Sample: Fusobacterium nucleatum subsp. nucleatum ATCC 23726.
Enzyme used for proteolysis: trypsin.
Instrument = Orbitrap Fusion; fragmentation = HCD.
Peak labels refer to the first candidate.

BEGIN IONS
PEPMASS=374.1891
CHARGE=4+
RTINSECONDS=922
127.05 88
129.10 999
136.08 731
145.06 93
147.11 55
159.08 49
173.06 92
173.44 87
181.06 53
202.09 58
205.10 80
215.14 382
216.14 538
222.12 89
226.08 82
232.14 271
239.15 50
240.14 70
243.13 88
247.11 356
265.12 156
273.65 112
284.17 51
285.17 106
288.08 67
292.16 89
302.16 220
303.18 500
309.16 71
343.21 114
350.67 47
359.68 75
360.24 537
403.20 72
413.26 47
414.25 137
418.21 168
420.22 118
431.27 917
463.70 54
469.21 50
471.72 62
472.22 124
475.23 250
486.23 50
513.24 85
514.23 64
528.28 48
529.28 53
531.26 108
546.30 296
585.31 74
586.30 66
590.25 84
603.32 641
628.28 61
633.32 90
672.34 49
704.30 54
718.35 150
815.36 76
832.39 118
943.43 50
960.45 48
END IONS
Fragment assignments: y1-18 129.10; immonium Y 136.08; int(N(deam)G-28) 145.06; y1 147.11; int(N(deam)G) 173.06; a2 215.14; y4^2 216.14; b2 243.13; y5^2 273.65; int(AGR) 285.17; int(N(deam)GD) 288.08; y6^2 302.16; y3-17 343.21; y7-18^2 350.67; y7^2 359.68; y3 360.24; y4-18 413.26; y4-17 414.25; int(YKQ) 420.22; y4 431.27; y9-18^2 471.72; y9-17^2 472.22; y5-17 529.28; y5 546.30; y6-18 585.31; y6-17 586.30; y6 603.32; y7 718.35; y8 832.39; y9-17 943.43; y9 960.45
Assignment: LEYKQNN(deam)GDAGRK
How sure: 99%
Modifications: deamidation on N7; Chemical formula: C62H100N20O23; Error: +0.2 ppm; Intensity explained: 67%; Bonds covered: 9 of 12; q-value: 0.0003; From protein: Major outer membrane protein (HMPREF0397_1003, D5RCR8); Protein's organism: Fusobacterium nucleatum; Observed mass: 1492.727 Da; Order not fixed by the main ion series: L1-E2, Y3-K4, G11-R12